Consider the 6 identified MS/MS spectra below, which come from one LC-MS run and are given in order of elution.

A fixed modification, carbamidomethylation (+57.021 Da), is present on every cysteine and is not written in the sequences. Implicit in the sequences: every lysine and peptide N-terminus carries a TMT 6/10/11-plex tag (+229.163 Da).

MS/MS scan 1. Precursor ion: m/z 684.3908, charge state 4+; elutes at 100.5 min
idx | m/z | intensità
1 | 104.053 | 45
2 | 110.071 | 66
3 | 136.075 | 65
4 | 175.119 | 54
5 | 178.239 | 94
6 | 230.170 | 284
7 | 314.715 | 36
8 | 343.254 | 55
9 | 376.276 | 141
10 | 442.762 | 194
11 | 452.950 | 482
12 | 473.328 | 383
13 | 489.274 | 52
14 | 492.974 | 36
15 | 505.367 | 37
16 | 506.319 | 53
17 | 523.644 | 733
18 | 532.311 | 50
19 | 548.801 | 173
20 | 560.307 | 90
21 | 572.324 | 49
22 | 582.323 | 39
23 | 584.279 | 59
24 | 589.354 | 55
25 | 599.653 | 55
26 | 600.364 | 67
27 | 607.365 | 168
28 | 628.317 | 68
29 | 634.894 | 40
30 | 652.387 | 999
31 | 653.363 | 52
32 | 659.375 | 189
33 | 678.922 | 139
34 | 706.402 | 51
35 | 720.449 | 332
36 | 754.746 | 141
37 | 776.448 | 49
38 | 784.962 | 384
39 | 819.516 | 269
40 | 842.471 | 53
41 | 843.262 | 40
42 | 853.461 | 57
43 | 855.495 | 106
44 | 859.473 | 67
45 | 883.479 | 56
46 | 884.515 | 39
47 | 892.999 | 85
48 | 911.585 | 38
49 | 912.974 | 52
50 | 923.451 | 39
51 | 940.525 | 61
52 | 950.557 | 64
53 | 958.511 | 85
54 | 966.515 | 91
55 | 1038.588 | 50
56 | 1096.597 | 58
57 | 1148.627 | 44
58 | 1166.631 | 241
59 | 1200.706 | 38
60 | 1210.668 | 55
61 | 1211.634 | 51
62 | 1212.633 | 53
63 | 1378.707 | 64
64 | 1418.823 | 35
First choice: LYTLVMTDPDAPSRKDPK
Posterior probability: 0.99
Lower-ranked matches: none in contention
Calculated mass: 2733.5344 Da; Precursor mass error: -0.1 ppm; Protein's organism: Felis catus
Fragment annotation: [(104.053, "immonium M"), (136.075, "immonium Y"), (230.170, "tag ion"), (343.254, "b(1)"), (376.276, "y(1)"), (452.950, "y(8)+++"), (473.328, "y(2)"), (506.319, "b(2)"), (523.644, "y(10)+++"), (589.354, "b(3)-H2O"), (607.365, "b(3)"), (634.894, "y(7)-NH3++"), (678.922, "y(8)++"), (720.449, "b(4)"), (754.746, "b(16)+++"), (776.448, "y(10)-NH3++"), (784.962, "y(10)++"), (819.516, "b(5)"), (842.471, "y(11)++"), (892.999, "y(12)++"), (950.557, "b(6)"), (958.511, "y(13)++"), (1148.627, "b(8)-H2O"), (1166.631, "b(8)"), (1378.707, "b(10)")]

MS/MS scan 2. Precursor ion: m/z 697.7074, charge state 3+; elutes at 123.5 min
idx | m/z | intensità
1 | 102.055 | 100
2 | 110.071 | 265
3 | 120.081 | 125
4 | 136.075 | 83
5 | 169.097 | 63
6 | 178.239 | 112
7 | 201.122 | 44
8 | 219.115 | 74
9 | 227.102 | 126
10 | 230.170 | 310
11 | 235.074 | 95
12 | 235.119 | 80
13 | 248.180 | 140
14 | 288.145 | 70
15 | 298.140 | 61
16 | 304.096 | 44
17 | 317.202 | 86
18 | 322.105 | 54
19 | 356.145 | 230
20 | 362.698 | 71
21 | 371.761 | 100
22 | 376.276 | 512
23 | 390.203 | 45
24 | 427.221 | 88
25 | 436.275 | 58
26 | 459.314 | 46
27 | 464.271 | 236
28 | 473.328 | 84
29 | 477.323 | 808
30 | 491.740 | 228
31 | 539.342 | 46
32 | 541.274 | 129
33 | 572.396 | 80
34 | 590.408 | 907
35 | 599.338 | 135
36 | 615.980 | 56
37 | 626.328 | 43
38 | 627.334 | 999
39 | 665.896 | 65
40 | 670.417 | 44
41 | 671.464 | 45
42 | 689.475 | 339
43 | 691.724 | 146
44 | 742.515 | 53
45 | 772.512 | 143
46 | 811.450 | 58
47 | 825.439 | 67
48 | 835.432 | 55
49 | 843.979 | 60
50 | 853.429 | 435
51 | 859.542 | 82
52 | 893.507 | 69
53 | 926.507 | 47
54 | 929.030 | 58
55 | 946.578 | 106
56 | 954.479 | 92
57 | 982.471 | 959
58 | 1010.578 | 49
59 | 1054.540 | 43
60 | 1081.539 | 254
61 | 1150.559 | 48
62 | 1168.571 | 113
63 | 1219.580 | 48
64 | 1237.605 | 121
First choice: SFYPEEVSSM(ox)VLTK
Posterior probability: 0.99
Lower-ranked matches: none in contention
Calculated mass: 2090.1011 Da; Precursor mass error: -0.4 ppm; Protein's organism: Felis catus
Fragment annotation: [(102.055, "immonium E"), (120.081, "immonium F"), (136.075, "immonium Y"), (227.102, "int. PE"), (230.170, "tag ion"), (235.074, "int. SM(ox)"), (304.096, "int. SSM(ox)-H2O"), (317.202, "b(1)"), (322.105, "int. SSM(ox)"), (356.145, "int. PEE"), (376.276, "y(1)"), (436.275, "a(2)"), (459.314, "y(2)-H2O"), (464.271, "b(2)"), (477.323, "y(2)"), (572.396, "y(3)-H2O"), (590.408, "y(3)"), (599.338, "a(3)"), (627.334, "b(3)"), (671.464, "y(4)-H2O"), (689.475, "y(4)"), (772.512, "y(5)-CH4SO"), (825.439, "a(5)"), (853.429, "b(5)"), (859.542, "y(6)-CH4SO"), (946.578, "y(7)-CH4SO"), (954.479, "a(6)"), (982.471, "b(6)"), (1010.578, "y(7)"), (1081.539, "b(7)"), (1150.559, "b(8)-H2O"), (1168.571, "b(8)"), (1237.605, "b(9)-H2O")]

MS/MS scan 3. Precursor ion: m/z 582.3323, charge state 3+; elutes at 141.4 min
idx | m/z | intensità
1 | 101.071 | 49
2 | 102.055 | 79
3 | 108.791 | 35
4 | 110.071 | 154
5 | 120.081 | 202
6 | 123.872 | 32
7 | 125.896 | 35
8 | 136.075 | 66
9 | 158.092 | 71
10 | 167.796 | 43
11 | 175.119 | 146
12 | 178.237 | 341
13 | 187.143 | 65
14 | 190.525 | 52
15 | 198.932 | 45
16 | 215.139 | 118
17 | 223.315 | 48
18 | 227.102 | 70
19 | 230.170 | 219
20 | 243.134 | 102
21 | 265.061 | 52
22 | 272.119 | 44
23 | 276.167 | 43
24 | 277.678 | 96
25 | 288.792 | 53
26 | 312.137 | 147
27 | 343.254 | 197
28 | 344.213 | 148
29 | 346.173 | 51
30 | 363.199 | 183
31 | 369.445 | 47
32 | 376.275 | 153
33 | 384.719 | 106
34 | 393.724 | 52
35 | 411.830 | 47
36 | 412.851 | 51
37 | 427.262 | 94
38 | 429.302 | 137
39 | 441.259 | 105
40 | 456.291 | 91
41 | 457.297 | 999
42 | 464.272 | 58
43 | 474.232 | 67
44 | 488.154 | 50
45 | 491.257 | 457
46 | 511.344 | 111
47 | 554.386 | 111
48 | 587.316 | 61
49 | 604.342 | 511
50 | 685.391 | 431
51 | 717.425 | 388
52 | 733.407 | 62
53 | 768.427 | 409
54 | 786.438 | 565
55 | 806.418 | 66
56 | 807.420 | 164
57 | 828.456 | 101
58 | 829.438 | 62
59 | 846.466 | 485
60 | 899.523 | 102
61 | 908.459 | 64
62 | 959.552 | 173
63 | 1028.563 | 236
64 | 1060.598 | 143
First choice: NIPMTLELLQSTR
Posterior probability: 0.99
Lower-ranked matches: none in contention
Calculated mass: 1743.9756 Da; Precursor mass error: -0.3 ppm; Protein's organism: Felis catus
Fragment annotation: [(101.071, "immonium Q"), (102.055, "immonium E"), (158.092, "y(1)-NH3"), (175.119, "y(1)"), (187.143, "int. TL-CO"), (215.139, "int. TL"), (230.170, "tag ion"), (243.134, "int. LE"), (276.167, "y(2)"), (344.213, "b(1)"), (346.173, "y(3)-NH3"), (363.199, "y(3)"), (429.302, "a(2)"), (457.297, "b(2)"), (474.232, "y(4)-NH3"), (491.257, "y(4)"), (587.316, "y(5)-NH3"), (604.342, "y(5)"), (685.391, "b(4)"), (717.425, "y(6)"), (768.427, "b(5)-H2O"), (786.438, "b(5)"), (828.456, "y(7)-H2O"), (829.438, "y(7)-NH3"), (846.466, "y(7)"), (899.523, "b(6)"), (959.552, "y(8)"), (1028.563, "b(7)"), (1060.598, "y(9)")]

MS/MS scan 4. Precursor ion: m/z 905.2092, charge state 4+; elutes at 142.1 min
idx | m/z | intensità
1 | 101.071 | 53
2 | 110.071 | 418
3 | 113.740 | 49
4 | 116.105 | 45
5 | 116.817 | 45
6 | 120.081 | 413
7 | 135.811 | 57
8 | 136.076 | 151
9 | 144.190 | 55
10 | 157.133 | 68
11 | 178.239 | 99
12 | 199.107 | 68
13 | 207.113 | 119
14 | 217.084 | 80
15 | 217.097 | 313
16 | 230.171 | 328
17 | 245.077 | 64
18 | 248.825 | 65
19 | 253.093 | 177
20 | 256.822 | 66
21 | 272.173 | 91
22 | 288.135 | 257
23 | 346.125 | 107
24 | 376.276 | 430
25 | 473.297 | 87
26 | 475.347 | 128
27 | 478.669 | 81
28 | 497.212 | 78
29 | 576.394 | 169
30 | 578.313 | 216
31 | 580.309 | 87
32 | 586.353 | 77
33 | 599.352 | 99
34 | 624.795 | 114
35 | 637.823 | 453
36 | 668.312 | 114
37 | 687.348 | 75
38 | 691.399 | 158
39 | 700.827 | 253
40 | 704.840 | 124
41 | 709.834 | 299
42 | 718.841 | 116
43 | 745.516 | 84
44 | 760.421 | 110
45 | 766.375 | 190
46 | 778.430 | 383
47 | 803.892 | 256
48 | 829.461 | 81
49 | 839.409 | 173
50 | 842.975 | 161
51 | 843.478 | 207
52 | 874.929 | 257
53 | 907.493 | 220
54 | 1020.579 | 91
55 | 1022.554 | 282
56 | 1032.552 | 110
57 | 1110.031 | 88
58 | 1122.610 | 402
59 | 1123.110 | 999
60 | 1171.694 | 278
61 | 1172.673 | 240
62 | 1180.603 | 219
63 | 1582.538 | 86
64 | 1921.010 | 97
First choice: GQFHEYQESTIGAAFLTQTVCLDDTTVK
Posterior probability: 0.90
Lower-ranked matches: none in contention
Calculated mass: 3616.8125 Da; Precursor mass error: -1.3 ppm; Protein's organism: Felis catus
Fragment annotation: [(101.071, "immonium Q"), (110.071, "immonium H"), (120.081, "immonium F"), (136.076, "immonium Y"), (230.171, "tag ion"), (376.276, "y(1)"), (475.347, "y(2)"), (576.394, "y(3)"), (624.795, "b(8)++"), (668.312, "b(9)++"), (709.834, "b(10)-H2O++"), (718.841, "b(10)++"), (766.375, "b(11)-H2O++"), (803.892, "b(12)++"), (839.409, "b(13)++"), (874.929, "b(14)++"), (907.493, "y(6)"), (1020.579, "y(7)"), (1180.603, "y(8)")]

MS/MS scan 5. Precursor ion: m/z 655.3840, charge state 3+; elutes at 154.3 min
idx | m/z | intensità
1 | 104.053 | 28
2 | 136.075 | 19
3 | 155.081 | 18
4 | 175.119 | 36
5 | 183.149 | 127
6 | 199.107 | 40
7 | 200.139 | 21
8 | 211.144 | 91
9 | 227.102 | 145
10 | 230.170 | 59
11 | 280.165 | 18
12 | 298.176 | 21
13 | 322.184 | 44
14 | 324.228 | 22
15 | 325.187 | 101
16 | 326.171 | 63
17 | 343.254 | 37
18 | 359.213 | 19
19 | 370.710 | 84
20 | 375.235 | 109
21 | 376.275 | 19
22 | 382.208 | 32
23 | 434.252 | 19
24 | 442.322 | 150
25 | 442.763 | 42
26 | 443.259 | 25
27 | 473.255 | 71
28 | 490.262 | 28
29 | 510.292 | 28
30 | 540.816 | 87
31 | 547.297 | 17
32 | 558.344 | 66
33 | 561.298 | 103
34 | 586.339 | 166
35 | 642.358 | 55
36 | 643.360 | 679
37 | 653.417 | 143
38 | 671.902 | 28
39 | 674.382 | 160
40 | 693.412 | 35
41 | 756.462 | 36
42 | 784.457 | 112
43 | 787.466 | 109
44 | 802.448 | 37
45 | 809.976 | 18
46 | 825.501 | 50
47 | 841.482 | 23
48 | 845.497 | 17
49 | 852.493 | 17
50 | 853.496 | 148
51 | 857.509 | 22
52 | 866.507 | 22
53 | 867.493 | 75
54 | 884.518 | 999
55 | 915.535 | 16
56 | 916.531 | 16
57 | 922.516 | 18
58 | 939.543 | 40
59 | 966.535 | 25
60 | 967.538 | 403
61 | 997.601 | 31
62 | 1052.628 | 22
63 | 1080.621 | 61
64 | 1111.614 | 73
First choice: EGGLGPLNIPLLADVTR
Posterior probability: 0.99
Lower-ranked matches: none in contention
Calculated mass: 1963.1305 Da; Precursor mass error: -0.2 ppm; Protein's organism: Felis catus
Fragment annotation: [(155.081, "int. GP"), (175.119, "y(1)"), (183.149, "int. PL-CO"), (211.144, "int. PL"), (230.170, "tag ion"), (324.228, "int. IPL"), (325.187, "int. PLN"), (359.213, "b(1)"), (375.235, "y(3)"), (382.208, "int. GPLN"), (434.252, "y(8)-NH3++"), (442.763, "y(8)++"), (473.255, "b(3)"), (490.262, "y(4)"), (510.292, "int. PLLAD"), (558.344, "a(4)"), (561.298, "y(5)"), (586.339, "b(4)"), (643.360, "b(5)"), (674.382, "y(6)"), (787.466, "y(7)"), (825.501, "a(7)"), (853.496, "b(7)"), (866.507, "y(8)-H2O"), (867.493, "y(8)-NH3"), (884.518, "y(8)"), (939.543, "a(8)"), (967.538, "b(8)"), (997.601, "y(9)"), (1052.628, "a(9)"), (1080.621, "b(9)")]

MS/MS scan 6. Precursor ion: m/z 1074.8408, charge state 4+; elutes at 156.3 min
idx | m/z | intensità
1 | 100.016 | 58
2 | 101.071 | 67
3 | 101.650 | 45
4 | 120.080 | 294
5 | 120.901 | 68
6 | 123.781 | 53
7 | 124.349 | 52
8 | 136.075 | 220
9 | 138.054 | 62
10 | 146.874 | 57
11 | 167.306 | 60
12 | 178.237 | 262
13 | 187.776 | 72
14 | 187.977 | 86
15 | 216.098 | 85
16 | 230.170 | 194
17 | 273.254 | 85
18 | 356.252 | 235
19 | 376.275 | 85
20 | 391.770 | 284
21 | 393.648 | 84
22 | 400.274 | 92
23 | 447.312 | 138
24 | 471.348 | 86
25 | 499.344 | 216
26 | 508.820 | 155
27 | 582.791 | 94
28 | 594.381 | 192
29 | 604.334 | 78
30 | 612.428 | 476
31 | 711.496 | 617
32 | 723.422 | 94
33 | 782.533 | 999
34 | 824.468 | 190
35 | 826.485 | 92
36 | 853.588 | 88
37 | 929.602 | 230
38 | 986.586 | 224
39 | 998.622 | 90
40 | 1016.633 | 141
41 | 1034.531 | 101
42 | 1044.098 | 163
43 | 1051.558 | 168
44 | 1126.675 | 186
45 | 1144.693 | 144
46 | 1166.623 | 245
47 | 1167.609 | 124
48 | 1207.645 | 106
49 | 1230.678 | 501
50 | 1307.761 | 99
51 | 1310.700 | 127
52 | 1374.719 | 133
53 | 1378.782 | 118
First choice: GLVLVAFSQYLQQCPFEDHVKLVNEVTEFAK
Posterior probability: 0.99
Lower-ranked matches: none in contention
Calculated mass: 4295.3273 Da; Precursor mass error: +1.6 ppm; Protein's organism: Felis catus
Fragment annotation: [(101.071, "immonium Q"), (120.080, "immonium F"), (136.075, "immonium Y"), (216.098, "int. SQ"), (230.170, "tag ion"), (376.275, "y(1)"), (400.274, "b(2)"), (447.312, "y(2)"), (471.348, "a(3)"), (499.344, "b(3)"), (594.381, "y(3)"), (612.428, "b(4)"), (711.496, "b(5)"), (723.422, "y(4)"), (782.533, "b(6)"), (824.468, "y(5)"), (929.602, "b(7)"), (986.586, "y(13)++"), (998.622, "b(8)-H2O"), (1016.633, "b(8)"), (1044.098, "y(14)++"), (1051.558, "y(22)+++"), (1126.675, "b(9)-H2O"), (1144.693, "b(9)"), (1166.623, "y(8)"), (1230.678, "y(17)++"), (1307.761, "b(10)"), (1310.700, "y(18)++"), (1374.719, "y(19)++"), (1378.782, "y(10)")]

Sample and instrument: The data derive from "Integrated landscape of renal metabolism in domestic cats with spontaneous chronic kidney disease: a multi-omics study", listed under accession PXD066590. Material from Felis catus was analysed. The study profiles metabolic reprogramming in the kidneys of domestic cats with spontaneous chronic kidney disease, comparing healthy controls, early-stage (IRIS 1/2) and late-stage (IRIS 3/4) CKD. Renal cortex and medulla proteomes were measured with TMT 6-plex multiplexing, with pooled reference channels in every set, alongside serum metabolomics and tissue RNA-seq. Recorded for this sample: material: kidney medulla. The proteins were cleaved with trypsin. Which instrument? Orbitrap Fusion Lumos.